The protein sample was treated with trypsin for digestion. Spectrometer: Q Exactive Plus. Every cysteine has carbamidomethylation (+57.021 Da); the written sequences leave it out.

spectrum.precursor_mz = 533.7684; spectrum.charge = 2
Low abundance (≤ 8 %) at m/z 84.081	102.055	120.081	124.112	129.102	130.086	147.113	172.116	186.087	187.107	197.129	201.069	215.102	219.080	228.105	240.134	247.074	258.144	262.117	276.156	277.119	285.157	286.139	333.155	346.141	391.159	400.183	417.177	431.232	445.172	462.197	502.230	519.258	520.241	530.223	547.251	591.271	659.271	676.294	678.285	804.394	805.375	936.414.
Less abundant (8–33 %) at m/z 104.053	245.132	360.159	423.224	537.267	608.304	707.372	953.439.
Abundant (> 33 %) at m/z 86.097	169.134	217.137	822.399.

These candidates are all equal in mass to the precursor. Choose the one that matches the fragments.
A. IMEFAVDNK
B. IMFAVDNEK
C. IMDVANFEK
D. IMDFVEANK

C, namely IMDVANFEK.

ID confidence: highly likely
Annotation: [(84.081, "immonium K-NH3"), (86.097, "immonium L/I"), (102.055, "immonium E"), (104.053, "immonium M"), (120.081, "immonium F"), (129.102, "y1-H2O"), (130.086, "y1-NH3"), (147.113, "y1"), (186.087, "internal AN"), (187.107, "internal DV-CO"), (215.102, "internal DV"), (217.137, "a2"), (219.080, "internal MD-CO"), (245.132, "b2"), (247.074, "internal MD"), (258.144, "y2-H2O"), (262.117, "internal NF"), (276.156, "y2"), (277.119, "internal FE"), (285.157, "internal VAN"), (286.139, "internal DVA"), (333.155, "internal ANF"), (346.141, "internal MDV"), (360.159, "b3"), (391.159, "internal NFE"), (400.183, "internal DVAN"), (417.177, "internal MDVA"), (423.224, "y3"), (462.197, "internal ANFE"), (519.258, "y4-H2O"), (520.241, "y4-NH3"), (537.267, "y4"), (608.304, "y5"), (707.372, "y6"), (804.394, "y7-H2O"), (805.375, "y7-NH3"), (822.399, "y7"), (936.414, "y8-NH3"), (953.439, "y8")]